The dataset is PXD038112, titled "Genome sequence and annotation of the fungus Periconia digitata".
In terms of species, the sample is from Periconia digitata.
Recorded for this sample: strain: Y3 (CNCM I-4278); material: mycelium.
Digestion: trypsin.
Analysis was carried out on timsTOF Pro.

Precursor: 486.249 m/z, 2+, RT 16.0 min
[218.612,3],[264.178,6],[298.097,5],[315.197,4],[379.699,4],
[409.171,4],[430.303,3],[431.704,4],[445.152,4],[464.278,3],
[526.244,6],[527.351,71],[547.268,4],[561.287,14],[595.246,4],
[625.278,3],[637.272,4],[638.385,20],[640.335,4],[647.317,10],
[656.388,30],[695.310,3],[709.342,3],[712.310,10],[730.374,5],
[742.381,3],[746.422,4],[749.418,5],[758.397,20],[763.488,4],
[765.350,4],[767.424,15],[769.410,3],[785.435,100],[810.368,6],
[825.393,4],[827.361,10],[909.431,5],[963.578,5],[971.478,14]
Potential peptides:
#1 GEEEPGLLK	99%
Formula: C42H70N10O16
Calculated monoisotopic mass: 970.4971 Da
Bond coverage: 6 of 8
Stretches of unproven order: G1-E2, G6-L7
Annotation: y4 at 430.303 | y5 at 527.351 | y5(2+) at 264.178 | y6 at 656.388 | y7 at 785.435 | b4 at 445.152 | b7 at 712.310 | b8 at 825.393 | y6-H2O at 638.385 | y7-H2O at 767.424 | b3-H2O at 298.097